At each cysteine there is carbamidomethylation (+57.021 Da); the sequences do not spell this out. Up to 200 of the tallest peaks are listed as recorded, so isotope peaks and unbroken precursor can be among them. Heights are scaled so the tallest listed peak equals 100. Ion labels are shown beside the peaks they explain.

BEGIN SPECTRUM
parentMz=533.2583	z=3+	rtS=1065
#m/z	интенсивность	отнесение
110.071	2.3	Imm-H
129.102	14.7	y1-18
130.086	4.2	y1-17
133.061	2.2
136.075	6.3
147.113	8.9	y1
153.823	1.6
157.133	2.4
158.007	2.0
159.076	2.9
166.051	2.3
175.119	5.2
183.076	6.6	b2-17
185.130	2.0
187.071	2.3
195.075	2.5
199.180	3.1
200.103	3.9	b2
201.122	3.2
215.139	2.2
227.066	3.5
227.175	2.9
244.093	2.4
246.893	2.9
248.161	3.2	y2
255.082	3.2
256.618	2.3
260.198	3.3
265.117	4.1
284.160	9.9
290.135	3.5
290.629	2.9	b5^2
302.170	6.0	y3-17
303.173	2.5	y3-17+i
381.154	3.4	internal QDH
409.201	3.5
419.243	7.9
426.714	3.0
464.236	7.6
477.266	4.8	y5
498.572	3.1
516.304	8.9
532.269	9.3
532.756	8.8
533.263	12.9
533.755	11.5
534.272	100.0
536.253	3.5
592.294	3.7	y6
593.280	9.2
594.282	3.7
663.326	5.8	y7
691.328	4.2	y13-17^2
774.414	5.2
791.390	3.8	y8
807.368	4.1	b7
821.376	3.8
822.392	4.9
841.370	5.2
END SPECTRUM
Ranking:
  AQQDHLNQADASATK (99%)
Bond coverage: 8 of 14
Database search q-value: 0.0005
From protein: Protein Hook homolog 1 (Hook1, Q8BIL5)
Position in protein: 435-449
Organism: Mus musculus
Precursor neutral mass: 1596.753 Da
Order not fixed by the main ion series: A1-Q2, Q3-H5, L6-N7, A11-A13

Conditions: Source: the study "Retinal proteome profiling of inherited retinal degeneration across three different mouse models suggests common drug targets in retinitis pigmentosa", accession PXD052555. Species of origin: Mus musculus. Frozen retinas ground in liquid nitrogen, lysed in SDC buffer, reduced with TCEP, alkylated with chloroacetamide, digested with Lys-C and trypsin, desalted on C18; label-free DDA LC-MS/MS on Q Exactive, MaxQuant/MaxLFQ quantification. The sample: material: retina; genotype: Pde6b rd10 homozygous; health: retinitis pigmentosa model; time: postnatal day 38; setting: dark rearing to postnatal day 28, then cyclic light rearing for 9 days; sex: male. Proteolysis was carried out with trypsin. MS2 spectra: HCD, acquired on Q Exactive.